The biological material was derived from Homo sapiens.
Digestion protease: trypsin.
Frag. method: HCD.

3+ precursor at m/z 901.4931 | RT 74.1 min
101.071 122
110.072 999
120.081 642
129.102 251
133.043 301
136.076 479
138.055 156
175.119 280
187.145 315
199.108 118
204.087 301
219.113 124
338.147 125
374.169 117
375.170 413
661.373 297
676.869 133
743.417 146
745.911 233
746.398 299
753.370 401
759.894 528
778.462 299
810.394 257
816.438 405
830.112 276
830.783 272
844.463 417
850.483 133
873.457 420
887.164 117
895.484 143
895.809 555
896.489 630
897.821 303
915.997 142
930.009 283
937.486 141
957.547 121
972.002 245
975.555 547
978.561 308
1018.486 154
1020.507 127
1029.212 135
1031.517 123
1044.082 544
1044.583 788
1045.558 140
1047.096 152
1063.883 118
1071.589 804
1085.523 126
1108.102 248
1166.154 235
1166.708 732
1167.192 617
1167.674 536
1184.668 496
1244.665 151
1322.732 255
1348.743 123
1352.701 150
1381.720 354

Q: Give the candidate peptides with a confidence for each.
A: TLC[+57.0215]LQHGPLITFHLNLTQGNAVVR
Confidence: 0.99
Alternatives: nothing close

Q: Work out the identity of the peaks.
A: imm H at 110.072 | y10 at 1071.589 | y19++ iso1 at 1044.583 | imm F at 120.081 | precursor-NH3+++ at 895.809 | y18++ at 975.555 | y19++ at 1044.082 | b13++ at 759.894 | y11 at 1184.668 | b15++ at 873.457 | y8 at 844.463 | b3 at 375.170 | b14++ at 816.438 | b6 at 753.370 | b12 at 1381.720 | a2 at 187.145 | imm C(cam) at 133.043 | y12++ at 661.373 | b16++ at 930.009 | y1 at 175.119 | y22+++ at 830.112 | b7 at 810.394 | y20++ at 1108.102 | b17-NH3++ at 972.002 | y22++ at 1244.665 | y7 at 743.417 | precursor-H2O+++ at 895.484 | imm Q at 101.071 | y9 at 957.547